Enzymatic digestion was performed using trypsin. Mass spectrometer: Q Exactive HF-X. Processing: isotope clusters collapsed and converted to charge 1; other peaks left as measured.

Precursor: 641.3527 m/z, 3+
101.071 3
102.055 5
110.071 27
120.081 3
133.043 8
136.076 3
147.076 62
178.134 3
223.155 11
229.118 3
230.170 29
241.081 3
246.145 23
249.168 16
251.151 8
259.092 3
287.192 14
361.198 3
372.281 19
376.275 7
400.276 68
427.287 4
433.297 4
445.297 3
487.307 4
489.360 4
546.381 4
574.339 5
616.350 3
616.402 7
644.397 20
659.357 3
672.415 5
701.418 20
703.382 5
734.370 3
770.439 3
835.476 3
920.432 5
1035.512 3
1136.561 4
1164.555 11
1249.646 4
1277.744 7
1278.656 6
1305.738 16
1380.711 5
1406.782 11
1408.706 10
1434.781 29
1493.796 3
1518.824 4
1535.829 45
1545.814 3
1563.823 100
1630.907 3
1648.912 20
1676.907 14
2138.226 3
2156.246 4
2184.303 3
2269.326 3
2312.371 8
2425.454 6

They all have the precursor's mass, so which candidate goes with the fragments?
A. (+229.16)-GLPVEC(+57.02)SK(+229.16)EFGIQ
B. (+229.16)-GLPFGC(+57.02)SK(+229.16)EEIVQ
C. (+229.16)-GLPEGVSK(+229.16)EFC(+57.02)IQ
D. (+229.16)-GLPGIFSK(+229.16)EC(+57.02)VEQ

The peptide is (+229.16)-GLPFGC(+57.02)SK(+229.16)EEIVQ (B). Matched b and y ion counts: 3 for A, 11 for B, 3 for C and 3 for D.

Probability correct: 99%
Fragment matches:
- 147.076: y1
- 246.145: y2
- 1278.656: y9
- 287.192: b1
- 400.276: b2
- 644.397: b4
- 701.418: b5
- 1305.738: b8
- 1434.781: b9
- 1563.823: b10
- 1676.907: b11
- 229.118: y2-NH3
- 1408.706: y10-NH3
- 1545.814: b10-H2O
- 372.281: a2
- 616.402: a4
- 1277.744: a8
- 1406.782: a9
- 1535.829: a10
- 1648.912: a11
- 241.081: internal EE-H2O
- 259.092: internal EE
- 427.287: internal SK(+229.16)-H2O
- 445.297: internal SK(+229.16)
- 487.307: internal K(+229.16)E
- 574.339: internal SK(+229.16)E
- 616.350: internal K(+229.16)EE
- 703.382: internal SK(+229.16)EE
- 734.370: internal C(+57.02)SK(+229.16)E
- 101.071: imm Q
- 102.055: imm E
- 120.081: imm F
- 133.043: imm C(cam)
- 230.170: intact tag